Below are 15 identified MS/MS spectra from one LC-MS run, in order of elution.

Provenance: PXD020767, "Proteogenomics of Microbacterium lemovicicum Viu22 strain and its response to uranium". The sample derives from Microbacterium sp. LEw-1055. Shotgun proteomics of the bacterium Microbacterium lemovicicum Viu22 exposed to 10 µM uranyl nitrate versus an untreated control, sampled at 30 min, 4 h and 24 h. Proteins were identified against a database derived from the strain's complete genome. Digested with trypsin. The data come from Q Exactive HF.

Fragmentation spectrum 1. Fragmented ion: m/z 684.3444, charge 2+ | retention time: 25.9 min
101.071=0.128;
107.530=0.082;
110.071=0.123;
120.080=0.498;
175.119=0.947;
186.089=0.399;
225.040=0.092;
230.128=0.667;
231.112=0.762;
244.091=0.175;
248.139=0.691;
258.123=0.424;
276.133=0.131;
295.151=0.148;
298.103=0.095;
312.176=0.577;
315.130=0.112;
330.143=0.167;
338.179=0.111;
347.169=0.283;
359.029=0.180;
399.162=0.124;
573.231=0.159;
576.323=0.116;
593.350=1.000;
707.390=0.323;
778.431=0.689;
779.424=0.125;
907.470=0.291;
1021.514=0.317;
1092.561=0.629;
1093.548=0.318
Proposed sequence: QFANEANPAIHR
Est. probability: 0.99
Mass error: +0.0 ppm; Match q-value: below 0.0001
Fragment assignments: 101.071: a1; 110.071: immonium H; 120.080: immonium F; 175.119: y1; 186.089: internal AN; 244.091: internal NE; 248.139: a2; 258.123: b2-H2O; 276.133: b2; 295.151: y2-NH3; 312.176: y2; 315.130: internal ANE; 330.143: b3-NH3; 347.169: b3; 573.231: b5-NH3; 576.323: y5-NH3; 593.350: y5; 707.390: y6; 778.431: y7; 907.470: y8; 1021.514: y9; 1092.561: y10

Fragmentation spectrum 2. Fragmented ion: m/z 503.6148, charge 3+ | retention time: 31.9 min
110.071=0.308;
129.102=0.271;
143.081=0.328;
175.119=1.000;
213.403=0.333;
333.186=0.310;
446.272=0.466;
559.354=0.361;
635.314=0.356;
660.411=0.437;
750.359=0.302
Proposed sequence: AHREGGAAVTLLSAR
Est. probability: 0.90
Mass error: +0.4 ppm; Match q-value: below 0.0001
Fragment assignments: 110.071: immonium H; 143.081: internal AA; 175.119: y1; 333.186: y3; 446.272: y4; 559.354: y5; 660.411: y6; 750.359: b8

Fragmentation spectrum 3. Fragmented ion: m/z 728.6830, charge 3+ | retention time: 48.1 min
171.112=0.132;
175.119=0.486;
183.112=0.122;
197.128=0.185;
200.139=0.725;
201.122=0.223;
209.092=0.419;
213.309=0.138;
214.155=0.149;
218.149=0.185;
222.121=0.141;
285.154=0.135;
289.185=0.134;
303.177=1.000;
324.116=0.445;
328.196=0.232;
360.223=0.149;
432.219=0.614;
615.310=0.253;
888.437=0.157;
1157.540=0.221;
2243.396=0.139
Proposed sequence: AKQLGYDNFDRDLTDEQR
Est. probability: 0.90
Mass error: +1.3 ppm; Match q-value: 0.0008
Fragment assignments: 171.112: internal LG; 175.119: y1; 183.112: b2-NH3; 200.139: b2; 303.177: y2; 328.196: b3; 432.219: y3

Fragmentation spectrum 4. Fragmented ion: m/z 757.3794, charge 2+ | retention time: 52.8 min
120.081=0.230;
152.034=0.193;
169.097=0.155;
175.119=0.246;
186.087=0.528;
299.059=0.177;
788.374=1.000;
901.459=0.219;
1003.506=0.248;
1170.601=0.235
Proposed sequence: GQTGPATLGAWNANR
Est. probability: 0.90
Mass error: +0.6 ppm; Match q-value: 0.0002
Fragment assignments: 169.097: internal PA; 175.119: y1; 186.087: b2; 788.374: y7; 901.459: y8; 1170.601: y11

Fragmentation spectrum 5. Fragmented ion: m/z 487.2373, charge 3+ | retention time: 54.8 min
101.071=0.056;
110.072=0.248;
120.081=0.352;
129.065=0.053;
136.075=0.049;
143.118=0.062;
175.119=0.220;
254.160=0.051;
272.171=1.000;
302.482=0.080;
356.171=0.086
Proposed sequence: FAHVFLDGADDPR
Est. probability: 0.90
Mass error: +0.6 ppm; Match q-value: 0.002
Fragment assignments: 101.071: internal GA-CO; 110.072: immonium H; 120.081: immonium F; 129.065: internal GA; 175.119: y1; 254.160: y2-H2O; 272.171: y2; 356.171: b3

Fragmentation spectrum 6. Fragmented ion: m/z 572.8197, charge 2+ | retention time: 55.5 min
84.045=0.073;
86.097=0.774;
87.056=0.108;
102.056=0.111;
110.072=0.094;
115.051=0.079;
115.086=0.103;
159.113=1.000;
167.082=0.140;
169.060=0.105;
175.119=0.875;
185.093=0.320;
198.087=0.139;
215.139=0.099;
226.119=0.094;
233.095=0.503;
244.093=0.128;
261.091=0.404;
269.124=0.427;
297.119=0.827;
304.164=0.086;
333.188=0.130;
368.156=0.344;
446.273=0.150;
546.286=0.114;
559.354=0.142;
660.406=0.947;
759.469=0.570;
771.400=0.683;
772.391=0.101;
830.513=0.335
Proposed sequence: EGGAAVTLLSAR
Est. probability: 0.99
Mass error: +0.1 ppm; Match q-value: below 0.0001
Fragment assignments: 84.045: immonium E-H2O; 86.097: immonium L/I; 87.056: internal GG-CO; 102.056: a1; 115.051: internal GG; 169.060: b2-H2O; 175.119: y1; 215.139: internal TL; 244.093: b3; 297.119: b4-H2O; 333.188: y3; 368.156: b5-H2O; 446.273: y4; 559.354: y5; 660.406: y6; 759.469: y7; 830.513: y8

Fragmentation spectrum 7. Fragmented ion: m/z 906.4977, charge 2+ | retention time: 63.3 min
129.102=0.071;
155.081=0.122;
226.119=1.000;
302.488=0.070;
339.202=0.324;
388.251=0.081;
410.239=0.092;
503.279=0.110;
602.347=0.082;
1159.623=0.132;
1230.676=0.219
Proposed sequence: ATAPQIATQTQVVDQLK
Est. probability: 0.90
Mass error: +1.1 ppm; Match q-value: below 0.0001
Fragment assignments: 129.102: y1-H2O; 155.081: b2-H2O; 226.119: b3-H2O; 339.202: internal PQI; 388.251: y3; 410.239: internal APQI; 503.279: y4; 602.347: y5; 1159.623: y10

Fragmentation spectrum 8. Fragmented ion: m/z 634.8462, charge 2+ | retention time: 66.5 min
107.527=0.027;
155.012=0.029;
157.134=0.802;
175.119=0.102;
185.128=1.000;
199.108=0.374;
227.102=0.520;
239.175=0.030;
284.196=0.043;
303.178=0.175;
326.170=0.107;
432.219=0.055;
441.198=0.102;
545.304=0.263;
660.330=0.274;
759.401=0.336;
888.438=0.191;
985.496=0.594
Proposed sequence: AIVPEVDIEAGR
Est. probability: 0.99
Mass error: +0.5 ppm; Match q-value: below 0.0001
Fragment assignments: 157.134: a2; 175.119: y1; 185.128: b2; 199.108: internal PE-CO; 227.102: internal PE; 284.196: b3; 303.178: y3; 326.170: internal VPE; 432.219: y4; 441.198: internal PEVD; 545.304: y5; 660.330: y6; 759.401: y7; 888.438: y8; 985.496: y9

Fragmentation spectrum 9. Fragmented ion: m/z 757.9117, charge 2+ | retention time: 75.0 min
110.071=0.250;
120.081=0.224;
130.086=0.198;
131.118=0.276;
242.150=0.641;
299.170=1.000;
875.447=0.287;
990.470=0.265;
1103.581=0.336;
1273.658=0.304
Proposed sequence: IQGIIDSLNSEVAR
Est. probability: 0.90
Mass error: -0.8 ppm; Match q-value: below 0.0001
Fragment assignments: 242.150: b2; 299.170: b3; 875.447: y8; 990.470: y9; 1103.581: y10; 1273.658: y12

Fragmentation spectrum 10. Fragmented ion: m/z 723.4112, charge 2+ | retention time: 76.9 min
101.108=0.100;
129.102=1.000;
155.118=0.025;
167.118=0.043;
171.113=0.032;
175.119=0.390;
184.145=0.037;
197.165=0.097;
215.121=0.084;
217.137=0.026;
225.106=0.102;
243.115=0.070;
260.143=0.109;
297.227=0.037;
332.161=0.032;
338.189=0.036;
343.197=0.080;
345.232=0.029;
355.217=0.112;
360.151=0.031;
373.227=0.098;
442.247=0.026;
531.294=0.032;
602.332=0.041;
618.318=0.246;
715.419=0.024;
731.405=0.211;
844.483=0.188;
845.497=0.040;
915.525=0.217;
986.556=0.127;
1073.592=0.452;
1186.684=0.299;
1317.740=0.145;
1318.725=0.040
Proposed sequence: KMISAALLGALSDR
Est. probability: 0.99
Mass error: +0.5 ppm; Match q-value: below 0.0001
Fragment assignments: 101.108: a1; 171.113: internal LG; 175.119: y1; 243.115: b2-NH3; 260.143: b2; 332.161: internal MIS; 343.197: internal ISAA; 345.232: a3; 355.217: b3-H2O; 360.151: y3-NH3; 373.227: b3; 442.247: b4-H2O; 531.294: b5; 602.332: b6; 618.318: y6; 715.419: b7; 731.405: y7; 844.483: y8; 915.525: y9; 986.556: y10; 1073.592: y11; 1186.684: y12; 1317.740: y13

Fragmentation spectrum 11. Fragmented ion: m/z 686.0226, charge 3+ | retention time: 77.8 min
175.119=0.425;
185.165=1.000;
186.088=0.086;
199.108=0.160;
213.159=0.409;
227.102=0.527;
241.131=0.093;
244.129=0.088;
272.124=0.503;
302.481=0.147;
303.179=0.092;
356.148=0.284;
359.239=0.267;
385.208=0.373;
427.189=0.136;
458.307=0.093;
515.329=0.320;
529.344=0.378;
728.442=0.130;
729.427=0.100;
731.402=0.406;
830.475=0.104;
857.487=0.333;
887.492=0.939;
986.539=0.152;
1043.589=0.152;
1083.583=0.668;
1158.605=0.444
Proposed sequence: SAGTGALVGAGMPEEAQAVALR
Est. probability: 0.90
Mass error: +2.0 ppm; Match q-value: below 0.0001
Fragment assignments: 175.119: y1; 186.088: internal GAG; 356.148: internal PEE; 359.239: y3; 427.189: b6-H2O; 458.307: y4; 529.344: y5; 728.442: y7; 857.487: y8; 986.539: y9; 1083.583: y10
Probably mixed in: LVDGVGVTDVLAGR, 2+, precursor 685.89. Ions: 213.159: b2; 303.179: y3; 385.208: b4; 515.329: y5; 731.402: y7; 830.475: y8; 887.492: y9; 1043.589: y11; 1158.605: y12

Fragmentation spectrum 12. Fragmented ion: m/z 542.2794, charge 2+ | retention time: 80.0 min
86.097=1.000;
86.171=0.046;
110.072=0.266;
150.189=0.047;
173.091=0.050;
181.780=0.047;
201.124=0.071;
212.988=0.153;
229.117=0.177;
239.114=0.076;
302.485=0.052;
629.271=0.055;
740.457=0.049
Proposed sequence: LDLLSMTHPG
Est. probability: 0.90
Mass error: +1.1 ppm; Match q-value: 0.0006
Fragment assignments: 86.097: immonium L/I; 110.072: immonium H; 173.091: y2; 201.124: a2; 229.117: b2; 239.114: internal TH; 629.271: y6

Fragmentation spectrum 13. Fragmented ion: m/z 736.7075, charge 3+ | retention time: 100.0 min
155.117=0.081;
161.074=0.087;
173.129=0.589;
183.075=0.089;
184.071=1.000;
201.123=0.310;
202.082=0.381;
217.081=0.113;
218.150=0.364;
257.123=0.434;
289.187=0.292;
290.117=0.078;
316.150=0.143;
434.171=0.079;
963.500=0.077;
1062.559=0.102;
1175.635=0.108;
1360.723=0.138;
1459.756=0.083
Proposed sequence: GSGMTVTDVNALVNRFEQAAK
Est. probability: 0.90
Mass error: +0.1 ppm; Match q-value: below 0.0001
Fragment assignments: 184.071: b3-H2O; 201.123: y2-NH3; 202.082: b3; 217.081: internal TD; 218.150: y2; 289.187: y3; 290.117: internal GMT; 316.150: internal VTD; 434.171: b5; 963.500: y8; 1062.559: y9; 1175.635: y10; 1360.723: y12

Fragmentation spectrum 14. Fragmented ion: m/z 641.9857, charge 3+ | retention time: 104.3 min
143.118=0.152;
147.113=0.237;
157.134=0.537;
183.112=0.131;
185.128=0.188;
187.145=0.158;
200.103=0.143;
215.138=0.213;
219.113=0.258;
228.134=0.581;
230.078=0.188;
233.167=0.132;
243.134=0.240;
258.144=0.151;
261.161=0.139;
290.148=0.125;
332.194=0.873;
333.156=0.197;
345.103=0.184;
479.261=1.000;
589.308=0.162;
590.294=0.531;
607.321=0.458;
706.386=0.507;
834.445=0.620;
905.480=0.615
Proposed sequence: GGDDTLFALEAGAVQFGQK
Est. probability: 0.99
Mass error: -1.1 ppm; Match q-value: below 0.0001
Fragment assignments: 147.113: y1; 157.134: internal AL-CO; 185.128: internal AL; 187.145: internal TL-CO; 200.103: internal AGA; 215.138: internal TL; 219.113: internal FA; 228.134: internal VQ; 230.078: b3; 233.167: internal LF-CO; 243.134: internal LE; 258.144: y2-NH3; 261.161: internal LF; 332.194: y3; 333.156: internal QFG; 345.103: b4; 479.261: y4; 590.294: y5-NH3; 607.321: y5; 706.386: y6; 834.445: y8; 905.480: y9

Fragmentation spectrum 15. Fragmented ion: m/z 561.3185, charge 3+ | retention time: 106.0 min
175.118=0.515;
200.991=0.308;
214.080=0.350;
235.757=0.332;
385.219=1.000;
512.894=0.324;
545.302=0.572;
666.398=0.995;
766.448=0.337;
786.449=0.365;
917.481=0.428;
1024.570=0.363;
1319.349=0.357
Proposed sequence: RLDPALVMGALAEAVR
Est. probability: 0.90
Mass error: -0.5 ppm; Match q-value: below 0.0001
Fragment assignments: 175.118: y1; 385.219: b3; 545.302: y5; 666.398: b6; 786.449: y8; 917.481: y9; 1024.570: b10